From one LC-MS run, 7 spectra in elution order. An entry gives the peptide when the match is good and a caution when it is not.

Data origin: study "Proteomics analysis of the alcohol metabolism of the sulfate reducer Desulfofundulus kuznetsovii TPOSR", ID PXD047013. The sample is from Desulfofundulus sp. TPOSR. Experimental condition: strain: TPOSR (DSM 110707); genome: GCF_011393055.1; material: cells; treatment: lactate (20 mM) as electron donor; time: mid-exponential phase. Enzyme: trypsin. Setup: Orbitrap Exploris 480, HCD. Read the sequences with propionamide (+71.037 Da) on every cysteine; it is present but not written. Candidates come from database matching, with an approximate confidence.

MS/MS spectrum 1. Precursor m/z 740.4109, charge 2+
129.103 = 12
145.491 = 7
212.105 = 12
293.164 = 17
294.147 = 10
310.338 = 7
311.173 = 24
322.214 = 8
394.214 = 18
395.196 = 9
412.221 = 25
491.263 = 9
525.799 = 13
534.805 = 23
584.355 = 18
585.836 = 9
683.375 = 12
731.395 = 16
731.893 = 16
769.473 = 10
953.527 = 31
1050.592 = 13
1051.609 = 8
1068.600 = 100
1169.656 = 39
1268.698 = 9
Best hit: NPVTPW[Oxidation]GKPALGAR (confidence 30%); else NPVTP[Oxidation]WGKPALGAR (confidence 5%)
Positional isomers that this scan does not fully resolve.
Matched peaks for the first candidate:
b_2: 212.105
b_3-H2O: 293.164
b_3-NH3: 294.147
b_3: 311.173
b_4-H2O: 394.214
b_4-NH3: 395.196
b_4: 412.221
b_5-H2O: 491.263
y_10++: 534.805
y_6: 584.355
p-NH3++: 731.893
y_8: 769.473
y_10: 1068.600
y_11: 1169.656

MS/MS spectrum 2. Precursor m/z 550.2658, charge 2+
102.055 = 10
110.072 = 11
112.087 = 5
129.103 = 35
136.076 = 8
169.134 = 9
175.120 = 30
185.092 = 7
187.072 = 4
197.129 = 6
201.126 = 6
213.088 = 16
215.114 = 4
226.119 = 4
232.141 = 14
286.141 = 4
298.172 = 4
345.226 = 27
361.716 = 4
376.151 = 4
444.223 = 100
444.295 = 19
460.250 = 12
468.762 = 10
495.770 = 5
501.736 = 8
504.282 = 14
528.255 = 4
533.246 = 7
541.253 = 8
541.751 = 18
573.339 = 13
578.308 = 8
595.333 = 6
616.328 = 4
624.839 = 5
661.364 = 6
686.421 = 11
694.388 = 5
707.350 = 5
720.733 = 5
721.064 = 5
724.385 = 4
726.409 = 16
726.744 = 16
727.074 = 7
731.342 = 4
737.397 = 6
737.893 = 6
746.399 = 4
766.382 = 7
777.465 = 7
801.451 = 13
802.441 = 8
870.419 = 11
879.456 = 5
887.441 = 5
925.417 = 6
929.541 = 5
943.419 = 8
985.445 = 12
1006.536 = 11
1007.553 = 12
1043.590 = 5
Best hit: PDYEYTRR (confidence 98%)
Precursor error: +6.9 ppm; Cleavage: one end was not made by the enzyme; Order taken from the database: Y5-R7
Matched peaks:
imm E: 102.055
imm R-NH3: 112.087
imm Y: 136.076
y_1: 175.120
a_2: 185.092
b_2: 213.088
y_4++: 298.172
b_3: 376.151
y_6++: 444.223
y_7++: 501.736
p-H2O++: 541.253
p-NH3++: 541.751
y_4-NH3: 578.308
y_4: 595.333
y_5-NH3: 707.350
y_6-NH3: 870.419
y_6: 887.441
y_7-NH3: 985.445

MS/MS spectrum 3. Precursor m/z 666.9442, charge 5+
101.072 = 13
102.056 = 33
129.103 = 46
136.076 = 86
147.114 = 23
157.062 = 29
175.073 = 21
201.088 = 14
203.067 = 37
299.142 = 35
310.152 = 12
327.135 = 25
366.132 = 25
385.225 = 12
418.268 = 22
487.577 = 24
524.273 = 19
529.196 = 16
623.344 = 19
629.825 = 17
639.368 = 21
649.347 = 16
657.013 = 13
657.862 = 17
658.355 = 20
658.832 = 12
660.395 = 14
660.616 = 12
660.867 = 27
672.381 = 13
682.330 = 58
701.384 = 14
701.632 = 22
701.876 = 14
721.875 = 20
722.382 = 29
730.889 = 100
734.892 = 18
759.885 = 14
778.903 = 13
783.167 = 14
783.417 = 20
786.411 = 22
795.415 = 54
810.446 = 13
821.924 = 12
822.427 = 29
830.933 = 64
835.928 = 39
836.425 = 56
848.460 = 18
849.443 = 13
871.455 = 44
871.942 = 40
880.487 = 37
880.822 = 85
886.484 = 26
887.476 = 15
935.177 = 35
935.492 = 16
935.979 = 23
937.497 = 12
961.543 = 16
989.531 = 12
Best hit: unassigned

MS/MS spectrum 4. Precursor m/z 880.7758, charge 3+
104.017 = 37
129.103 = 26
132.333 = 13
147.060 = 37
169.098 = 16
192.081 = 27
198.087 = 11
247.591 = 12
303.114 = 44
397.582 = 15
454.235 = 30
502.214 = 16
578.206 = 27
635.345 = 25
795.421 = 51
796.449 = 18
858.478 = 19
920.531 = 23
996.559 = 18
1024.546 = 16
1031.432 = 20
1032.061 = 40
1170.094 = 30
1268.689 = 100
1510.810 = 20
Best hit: CQSGMPAVGEVLEPFTKPHLVSGW (confidence 90%)
Precursor error: +6.8 ppm; Cleavage: one end was not made by the enzyme; Order taken from the database: C1-Q2, S3-M5, P6-E10, L12-E13, P14-F15, T16-K17, P18-W24
Matched peaks:
a_1: 147.060
int PA: 169.098
b_2: 303.114
int PAVGE: 454.235
b_5: 578.206
y_7: 795.421
y_14-H2O++: 796.449
y_9: 1024.546
b_10: 1031.432
y_19++: 1032.061
y_11: 1268.689
y_13: 1510.810

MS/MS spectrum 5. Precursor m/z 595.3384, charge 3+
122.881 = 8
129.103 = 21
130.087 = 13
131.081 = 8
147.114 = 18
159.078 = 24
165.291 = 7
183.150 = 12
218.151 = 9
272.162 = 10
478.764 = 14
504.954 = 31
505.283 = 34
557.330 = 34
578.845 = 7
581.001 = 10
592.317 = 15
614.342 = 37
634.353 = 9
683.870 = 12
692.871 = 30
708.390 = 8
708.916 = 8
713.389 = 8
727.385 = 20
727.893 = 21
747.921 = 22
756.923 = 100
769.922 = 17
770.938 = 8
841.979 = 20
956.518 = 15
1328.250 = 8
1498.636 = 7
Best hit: TGLPLLAVLPVDPELAK with a calcium ion in place of two protons (+37.947 Da) (unlocalised) (confidence 40%)
Matched peaks:
y_1-H2O: 129.103
y_1-NH3: 130.087
a_2: 131.081
y_1: 147.114
b_2: 159.078
y_2: 218.151
b_3: 272.162
y_14+++: 504.954
y_5: 557.330
y_14-H2O++: 747.921
y_14++: 756.923
y_16++: 841.979

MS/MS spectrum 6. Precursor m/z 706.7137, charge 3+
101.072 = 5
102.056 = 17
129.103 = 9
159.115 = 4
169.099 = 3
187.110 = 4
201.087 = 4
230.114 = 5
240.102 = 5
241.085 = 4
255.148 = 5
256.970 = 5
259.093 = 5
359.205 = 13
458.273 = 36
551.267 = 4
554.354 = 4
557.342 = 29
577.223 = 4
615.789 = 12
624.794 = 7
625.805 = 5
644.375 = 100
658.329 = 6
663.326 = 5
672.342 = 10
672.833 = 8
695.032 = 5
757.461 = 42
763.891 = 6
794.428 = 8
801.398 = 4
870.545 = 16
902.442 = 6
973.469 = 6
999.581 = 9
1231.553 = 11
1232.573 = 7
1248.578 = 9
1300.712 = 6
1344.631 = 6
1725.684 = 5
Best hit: QEN[Deamidated]GFKLTAEELLSVVSPR (confidence 98%)
Precursor error: +8.9 ppm; Order taken from the database: Q1-F5, K6-L7, T8-E10, S17-R19
Matched peaks:
a_1: 101.072
imm E: 102.056
int SV-CO: 159.115
int SV-H2O: 169.099
int SV: 187.110
int AE: 201.087
a_2: 230.114
b_2-H2O: 240.102
b_2-NH3: 241.085
y_2-NH3: 255.148
int EE: 259.093
y_3: 359.205
y_4: 458.273
b_10-H2O++: 551.267
y_5: 557.342
b_5: 577.223
b_11-H2O++: 615.789
b_11++: 624.794
y_6: 644.375
y_7: 757.461
y_8: 870.545
b_9-NH3: 973.469
y_9: 999.581
b_11-NH3: 1231.553
b_11: 1248.578
y_12: 1300.712
b_12-NH3: 1344.631

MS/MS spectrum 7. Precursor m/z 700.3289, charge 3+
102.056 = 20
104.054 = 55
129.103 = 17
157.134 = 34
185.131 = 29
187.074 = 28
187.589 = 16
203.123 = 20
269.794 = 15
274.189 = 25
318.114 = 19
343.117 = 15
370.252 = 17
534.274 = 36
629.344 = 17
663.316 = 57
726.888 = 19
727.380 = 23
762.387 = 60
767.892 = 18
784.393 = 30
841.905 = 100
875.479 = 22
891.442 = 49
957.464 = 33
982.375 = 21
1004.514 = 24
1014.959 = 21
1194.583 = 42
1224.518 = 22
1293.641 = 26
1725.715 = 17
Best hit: ADMVDDAELLELVEMEVR plus a sodium ion in place of a proton (+21.982 Da), site not determined (confidence 90%)
Matched peaks:
imm E: 102.056
imm M: 104.054
b_2: 187.074
y_2: 274.189
b_3: 318.114
y_4: 534.274
y_5: 663.316
y_6: 762.387
y_13++: 784.393
y_14++: 841.905
y_7: 875.479
y_15++: 891.442
y_8: 1004.514
b_11: 1224.518